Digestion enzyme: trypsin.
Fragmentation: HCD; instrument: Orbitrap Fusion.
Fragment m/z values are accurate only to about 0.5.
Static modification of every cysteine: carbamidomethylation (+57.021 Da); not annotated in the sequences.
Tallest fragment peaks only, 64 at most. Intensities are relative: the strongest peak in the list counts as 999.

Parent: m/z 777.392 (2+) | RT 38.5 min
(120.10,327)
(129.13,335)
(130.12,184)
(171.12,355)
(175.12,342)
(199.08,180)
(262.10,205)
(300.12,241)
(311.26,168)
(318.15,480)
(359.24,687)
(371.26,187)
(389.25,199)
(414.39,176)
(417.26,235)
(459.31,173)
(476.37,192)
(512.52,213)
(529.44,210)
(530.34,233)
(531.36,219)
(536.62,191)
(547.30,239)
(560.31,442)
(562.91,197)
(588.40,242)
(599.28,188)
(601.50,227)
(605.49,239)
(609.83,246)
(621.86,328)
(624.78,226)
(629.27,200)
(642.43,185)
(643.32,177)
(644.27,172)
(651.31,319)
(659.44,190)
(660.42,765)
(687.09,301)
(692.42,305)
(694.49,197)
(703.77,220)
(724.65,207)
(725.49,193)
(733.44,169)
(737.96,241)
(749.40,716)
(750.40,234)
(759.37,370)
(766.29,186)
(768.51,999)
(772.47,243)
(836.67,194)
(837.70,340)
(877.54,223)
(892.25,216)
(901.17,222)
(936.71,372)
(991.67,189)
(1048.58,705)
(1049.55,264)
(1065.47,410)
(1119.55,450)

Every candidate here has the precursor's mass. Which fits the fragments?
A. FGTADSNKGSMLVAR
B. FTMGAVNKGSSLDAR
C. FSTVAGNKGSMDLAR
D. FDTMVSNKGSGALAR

The peptide is FSTVAGNKGSMDLAR (C).

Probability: 0.99
Ion assignments: [(175.12, "y1"), (318.15, "b3-H2O"), (359.24, "y3"), (417.26, "b4-H2O"), (560.31, "y11 2+"), (609.83, "y12 2+"), (660.42, "y13 2+"), (692.42, "y6"), (749.40, "y7"), (750.40, "y7 isotope"), (768.51, "precursor-H2O 2+"), (877.54, "y8"), (1048.58, "y10"), (1049.55, "y10 isotope"), (1119.55, "y11")]